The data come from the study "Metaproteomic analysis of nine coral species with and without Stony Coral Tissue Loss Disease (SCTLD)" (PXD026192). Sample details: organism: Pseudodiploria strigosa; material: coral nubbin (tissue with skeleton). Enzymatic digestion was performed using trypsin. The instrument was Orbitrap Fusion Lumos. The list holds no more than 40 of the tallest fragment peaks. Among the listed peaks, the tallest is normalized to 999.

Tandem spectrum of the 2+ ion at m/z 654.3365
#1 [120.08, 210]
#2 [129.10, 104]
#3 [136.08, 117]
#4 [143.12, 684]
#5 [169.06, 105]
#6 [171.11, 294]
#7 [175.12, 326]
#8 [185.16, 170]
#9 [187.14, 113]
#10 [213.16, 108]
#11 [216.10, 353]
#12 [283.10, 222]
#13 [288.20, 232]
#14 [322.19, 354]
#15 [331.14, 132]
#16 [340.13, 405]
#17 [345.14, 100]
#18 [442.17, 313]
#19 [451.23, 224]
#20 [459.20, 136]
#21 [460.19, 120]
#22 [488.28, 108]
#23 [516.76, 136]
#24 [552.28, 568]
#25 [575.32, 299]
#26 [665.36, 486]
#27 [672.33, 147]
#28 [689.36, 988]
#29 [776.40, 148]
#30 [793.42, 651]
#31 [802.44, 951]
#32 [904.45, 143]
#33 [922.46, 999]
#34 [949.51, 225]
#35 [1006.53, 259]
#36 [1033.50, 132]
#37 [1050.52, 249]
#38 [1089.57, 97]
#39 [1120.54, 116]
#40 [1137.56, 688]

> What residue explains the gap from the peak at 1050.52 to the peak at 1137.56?
A residue mass of 87.03, that of serine (S), matches the observed gap of 87.04.

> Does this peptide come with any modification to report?
No, none to report.

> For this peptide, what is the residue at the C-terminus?
Arginine, written R.

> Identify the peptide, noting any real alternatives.
  GISQEQLTEFR (secure)

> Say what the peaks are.
175.12: y1, 322.19: y2, 451.23: y3, 552.28: y4, 665.36: y5, 793.42: y6, 922.46: y7, 1050.52: y8, 1137.56: y9, 171.11: b2, 776.40: y6-NH3, 904.45: y7-H2O, 1033.50: y8-NH3, 516.76: y8-H2O^2, 1120.54: y9-NH3, 143.12: a2, 216.10: int SQ, 345.14: int SQE, 120.08: immonium F